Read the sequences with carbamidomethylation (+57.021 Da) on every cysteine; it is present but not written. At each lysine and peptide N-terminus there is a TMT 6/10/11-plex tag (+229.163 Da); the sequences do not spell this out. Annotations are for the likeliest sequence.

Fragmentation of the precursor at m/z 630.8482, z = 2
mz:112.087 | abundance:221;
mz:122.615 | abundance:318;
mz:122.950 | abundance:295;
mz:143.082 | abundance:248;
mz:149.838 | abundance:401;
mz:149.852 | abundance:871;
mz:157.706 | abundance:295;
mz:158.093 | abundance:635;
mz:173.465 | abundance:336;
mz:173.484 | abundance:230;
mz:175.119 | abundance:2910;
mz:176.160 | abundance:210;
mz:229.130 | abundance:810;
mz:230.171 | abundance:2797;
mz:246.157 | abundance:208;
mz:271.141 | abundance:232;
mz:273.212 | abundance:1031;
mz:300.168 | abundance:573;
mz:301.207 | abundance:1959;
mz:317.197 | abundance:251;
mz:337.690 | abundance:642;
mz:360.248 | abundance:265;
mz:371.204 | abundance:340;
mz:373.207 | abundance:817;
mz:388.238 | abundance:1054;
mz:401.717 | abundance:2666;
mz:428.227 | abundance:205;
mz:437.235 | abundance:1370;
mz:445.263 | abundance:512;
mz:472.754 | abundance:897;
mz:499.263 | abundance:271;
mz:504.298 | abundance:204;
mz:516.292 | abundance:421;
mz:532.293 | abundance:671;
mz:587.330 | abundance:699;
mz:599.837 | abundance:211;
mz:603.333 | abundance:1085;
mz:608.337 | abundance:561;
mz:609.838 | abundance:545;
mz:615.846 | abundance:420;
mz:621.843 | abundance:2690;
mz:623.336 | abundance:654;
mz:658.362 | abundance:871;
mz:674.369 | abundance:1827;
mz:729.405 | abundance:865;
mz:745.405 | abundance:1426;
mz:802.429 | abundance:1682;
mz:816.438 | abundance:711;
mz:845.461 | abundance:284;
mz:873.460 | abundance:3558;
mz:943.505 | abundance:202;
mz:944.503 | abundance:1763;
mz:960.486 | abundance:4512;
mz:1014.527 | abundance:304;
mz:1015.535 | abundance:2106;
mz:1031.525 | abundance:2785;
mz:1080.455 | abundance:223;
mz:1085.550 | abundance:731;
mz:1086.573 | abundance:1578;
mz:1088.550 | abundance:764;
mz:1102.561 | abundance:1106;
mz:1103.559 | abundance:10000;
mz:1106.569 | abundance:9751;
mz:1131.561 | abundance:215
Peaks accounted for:
m/z 175.119: y1
m/z 246.157: y2
m/z 317.197: y3
m/z 516.292: y6
m/z 587.330: y7
m/z 658.362: y8
m/z 729.405: y9
m/z 816.438: y10
m/z 437.235: y11^2+
m/z 960.486: y12
m/z 301.207: b1
m/z 388.238: b2
m/z 445.263: b3
m/z 532.293: b4
m/z 603.333: b5
m/z 674.369: b6
m/z 745.405: b7
m/z 802.429: b8
m/z 873.460: b9
m/z 944.503: b10
m/z 1015.535: b11
m/z 1086.573: b12
m/z 158.093: y1-NH3
m/z 229.130: y2-NH3
m/z 300.168: y3-NH3
m/z 371.204: y4-NH3
m/z 499.263: y6-NH3
m/z 428.227: y11-H2O^2+
m/z 273.212: a1
m/z 360.248: a2
m/z 504.298: a4
m/z 621.843: p-H2O^2+
m/z 143.082: int. AA
m/z 271.141: int. AAAG
m/z 112.087: imm R-NH3
m/z 230.171: tag ion
Sequence: ASGSAAAGAAAAR
Probability correct: 99%
Modified residues: only the fixed ones; Theoretical neutral mass: 1259.6785 Da; Residues whose order the peaks leave open: none

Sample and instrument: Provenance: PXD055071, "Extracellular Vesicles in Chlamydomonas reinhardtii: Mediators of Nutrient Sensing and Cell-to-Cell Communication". Material from Chlamydomonas reinhardtii was analysed. Protein cleavage by trypsin. Tandem mass spectra were obtained on Orbitrap Fusion by means of HCD fragmentation.